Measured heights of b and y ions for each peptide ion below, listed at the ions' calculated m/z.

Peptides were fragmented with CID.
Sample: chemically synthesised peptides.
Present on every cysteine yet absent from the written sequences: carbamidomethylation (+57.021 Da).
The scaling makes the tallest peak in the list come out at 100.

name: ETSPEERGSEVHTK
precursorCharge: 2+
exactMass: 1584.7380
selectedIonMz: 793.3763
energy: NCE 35
mass: [720.323, 1102.465, 1201.533, 728.855, 1338.592, 484.288, 669.800, 757.384, 634.815, 1042.528, 385.219, 521.767, 678.331, 457.246, 913.485, 829.369, 1171.570, 601.270, 248.160, 443.699, 551.736, 973.422, 1268.623, 1439.640, 886.390]
i: [100, 72, 62, 59, 36, 32, 28, 21, 18, 16, 15, 15, 15, 8, 8, 6, 6, 5, 2, 2, 2, 2, 2, 2, 1]
annotation: ["b13^2+", "b10", "b11", "y13^2+", "b12", "y4", "b12^2+", "y7", "y11^2+", "y9", "y3", "y9^2+", "y12^2+", "y8^2+", "y8", "b7", "y10", "b11^2+", "y2", "b8^2+", "b10^2+", "b9", "y11", "b13", "b8"]

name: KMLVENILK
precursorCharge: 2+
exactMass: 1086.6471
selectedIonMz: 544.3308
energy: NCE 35
mass: [959.559, 828.465, 715.381, 941.549, 616.366, 487.324, 260.143, 472.295, 373.227, 601.338, 414.763, 480.283, 244.166, 471.278]
i: [100, 97, 39, 26, 21, 16, 12, 9, 8, 7, 3, 3, 2, 2]
annotation: ["y8", "b7", "b6", "b8", "y5", "y4", "b2", "b4", "b3", "b5", "y7^2+", "y8^2+", "y4^2+", "b8^2+"]

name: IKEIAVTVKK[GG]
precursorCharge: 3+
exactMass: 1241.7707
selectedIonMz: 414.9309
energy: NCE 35
mass: [501.303, 565.351, 491.818, 242.660, 371.229, 436.782, 854.535, 872.556]
i: [100, 62, 38, 22, 4, 1, 1, 1]
annotation: ["y8^2+", "y9^2+", "b9^2+", "b4^2+", "b3", "y7^2+", "b8", "y7"]

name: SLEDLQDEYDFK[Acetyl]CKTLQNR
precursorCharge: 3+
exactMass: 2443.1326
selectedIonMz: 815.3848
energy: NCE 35
mass: [1122.516, 879.909, 943.939, 1057.994, 1000.481, 757.875, 676.343, 618.830, 558.277, 545.295, 530.305, 686.336, 445.193, 631.352, 801.362, 822.396, 330.166, 417.220, 460.243, 930.405, 1093.468, 1208.495, 759.447, 919.478, 957.925, 1014.467, 1078.496, 1355.564]
i: [100, 67, 41, 40, 30, 15, 13, 9, 8, 7, 5, 5, 4, 3, 3, 3, 2, 2, 2, 2, 2, 2, 1, 1, 1, 1, 1, 1]
annotation: ["y17^2+", "y13^2+", "y14^2+", "y16^2+", "y15^2+", "y11^2+", "y10^2+", "y9^2+", "b5", "y8^2+", "y4", "b6", "b4", "y5", "b7", "y12^2+", "b3", "y3", "y7^2+", "b8", "b9", "b10", "y6", "y7", "b15^2+", "b16^2+", "b17^2+", "b11"]

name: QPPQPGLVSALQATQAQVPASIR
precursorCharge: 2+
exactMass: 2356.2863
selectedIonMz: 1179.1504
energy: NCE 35
mass: [1066.595, 543.325, 1540.844, 954.039, 1141.632, 841.489, 1269.691, 1070.595, 1639.913, 642.393, 1382.775, 1115.121, 770.452, 969.548, 1907.071, 1453.812, 1814.976, 1088.610, 1715.907, 375.235, 727.410, 817.457, 975.526, 1216.668, 1287.706, 1752.997, 904.489, 1516.812, 1587.849, 1810.018]
i: [100, 89, 49, 34, 28, 26, 23, 22, 20, 19, 19, 16, 14, 14, 14, 12, 12, 4, 4, 3, 3, 3, 3, 3, 3, 3, 1, 1, 1, 1]
annotation: ["y21^2+", "y5", "y15", "y19^2+", "y11", "y8", "y12", "y10", "y16", "y6", "y13", "y22^2+", "y7", "y9", "y19", "y14", "b18", "b11", "b17", "y3", "y14^2+", "b8", "b10", "b12", "b13", "y17", "b9", "b15", "b16", "y18"]

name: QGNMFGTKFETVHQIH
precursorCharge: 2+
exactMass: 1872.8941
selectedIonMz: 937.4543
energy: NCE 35
mass: [859.920, 803.378, 534.278, 635.261, 1010.505, 734.394, 1011.472, 1296.670, 739.348, 1241.562, 1340.630, 863.437, 1138.600, 633.347, 864.403, 1140.514, 844.914, 397.219, 873.425, 1239.648, 1443.738, 1477.689, 1605.748, 1718.832, 269.161, 578.239, 648.838, 722.373, 736.308, 787.893]
i: [100, 30, 28, 25, 17, 14, 14, 13, 12, 10, 10, 9, 9, 7, 7, 7, 6, 4, 4, 4, 4, 4, 4, 4, 3, 3, 3, 3, 3, 3]
annotation: ["b15^2+", "b14^2+", "y4", "b6", "y8", "y6", "b9", "y11", "b13^2+", "b11", "b12", "y7", "y9", "y5", "b8", "b10", "y14^2+", "y3", "y15^2+", "y10", "y12", "b13", "b14", "b15", "y2", "b5", "y11^2+", "y12^2+", "b7", "y13^2+"]

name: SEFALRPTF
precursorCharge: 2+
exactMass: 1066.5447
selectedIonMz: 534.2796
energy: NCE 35
mass: [704.409, 364.187, 851.477, 520.288, 633.372, 426.242, 451.740, 217.082, 435.187, 548.271, 902.473, 166.086, 267.134, 352.690, 401.216, 490.764]
i: [100, 78, 51, 47, 38, 31, 26, 24, 22, 14, 12, 8, 3, 3, 3, 1]
annotation: ["y6", "y3", "y7", "y4", "y5", "y7^2+", "b8^2+", "b2", "b4", "b5", "b8", "y1", "y2", "b6^2+", "b7^2+", "y8^2+"]